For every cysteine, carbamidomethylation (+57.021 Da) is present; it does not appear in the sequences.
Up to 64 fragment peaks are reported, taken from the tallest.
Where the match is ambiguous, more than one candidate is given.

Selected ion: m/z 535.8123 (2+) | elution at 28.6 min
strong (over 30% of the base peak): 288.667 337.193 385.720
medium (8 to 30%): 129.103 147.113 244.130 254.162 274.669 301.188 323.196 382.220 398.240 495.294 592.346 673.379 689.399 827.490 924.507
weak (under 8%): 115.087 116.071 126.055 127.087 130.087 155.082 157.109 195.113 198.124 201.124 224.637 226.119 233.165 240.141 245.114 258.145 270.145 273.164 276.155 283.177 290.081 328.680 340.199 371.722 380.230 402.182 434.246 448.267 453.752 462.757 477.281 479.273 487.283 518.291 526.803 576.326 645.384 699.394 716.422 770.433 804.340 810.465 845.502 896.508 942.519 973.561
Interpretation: PQRPPPPPGK
Certainty: 99%
Mods: none
Calculated mass: 1069.6033 Da
Bonds covered: 9 of 9
Ion assignments:
internal PG-28: 127.087
y1-18: 129.103
y1-17: 130.087
y1: 147.113
internal PG: 155.082
internal PP: 195.113
a2: 198.124
b2: 226.119
internal RP: 254.162
y3-18: 283.177
b5(2+): 288.667
y3: 301.188
b6-17(2+): 328.680
b6(2+): 337.193
y4-18: 380.230
b3: 382.220
b7(2+): 385.720
y4: 398.240
b8(2+): 434.246
internal RPPP: 448.267
b9-18(2+): 453.752
b9(2+): 462.757
b4: 479.273
y9(2+): 487.283
y5: 495.294
precursor-18(2+): 526.803
b5: 576.326
y6: 592.346
a6: 645.384
b6: 673.379
y7: 689.399
b7: 770.433
y8: 845.502
a9: 896.508
b9: 924.507
y9: 973.561

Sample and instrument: Sample origin: Homo sapiens. Recorded for this sample: material: stimulated saliva; extract: LysC and trypsin digest; method: nano-LC C18 reversed phase, Q Exactive HF, top12 DDA HCD. The peptide ions were fragmented by HCD.